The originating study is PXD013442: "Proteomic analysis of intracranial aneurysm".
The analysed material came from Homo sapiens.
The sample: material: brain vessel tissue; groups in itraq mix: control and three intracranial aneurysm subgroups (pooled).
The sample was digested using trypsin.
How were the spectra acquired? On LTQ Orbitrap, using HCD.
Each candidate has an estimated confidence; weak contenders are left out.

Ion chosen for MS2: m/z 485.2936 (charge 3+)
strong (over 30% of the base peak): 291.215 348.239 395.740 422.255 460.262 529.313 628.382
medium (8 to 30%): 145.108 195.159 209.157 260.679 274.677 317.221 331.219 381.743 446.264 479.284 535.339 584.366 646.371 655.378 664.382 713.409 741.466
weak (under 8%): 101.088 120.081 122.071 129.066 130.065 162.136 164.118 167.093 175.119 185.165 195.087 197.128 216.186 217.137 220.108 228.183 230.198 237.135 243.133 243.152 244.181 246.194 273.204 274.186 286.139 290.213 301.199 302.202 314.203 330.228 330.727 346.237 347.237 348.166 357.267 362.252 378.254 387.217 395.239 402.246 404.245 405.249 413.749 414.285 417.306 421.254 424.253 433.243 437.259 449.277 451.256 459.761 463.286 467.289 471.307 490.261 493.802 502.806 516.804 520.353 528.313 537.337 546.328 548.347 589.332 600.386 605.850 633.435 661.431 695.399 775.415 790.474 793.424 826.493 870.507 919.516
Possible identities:
  [iTRAQ4plex]-VLGDVIEVHGK[iTRAQ4plex] | near certain
Elemental formula: C60[13C]6H112N16[15N]2O18
Precursor error: +3.1 ppm
Share of listed intensity explained: 39%
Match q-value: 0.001
Protein's organism: Homo sapiens
Stretches of unproven order: none
Peak assignments:
ion	m/z
whole tag	145.108
a1	216.186
y3²⁺	243.152
b1	244.181
y1-H2O	273.204
y1-NH3	274.186
int(LGD)	286.139
y1	291.215
y2-H2O	330.228
y2	348.239
b2	357.267
y6²⁺	413.749
b3	414.285
y7²⁺	463.286
y3-H2O	467.289
precursor-H2O³⁺	479.284
b4	529.313
y4	584.366
a5	600.386
y10²⁺	605.850
b5	628.382
y5-H2O	695.399
y5	713.409
b6	741.466
y6	826.493
b7	870.507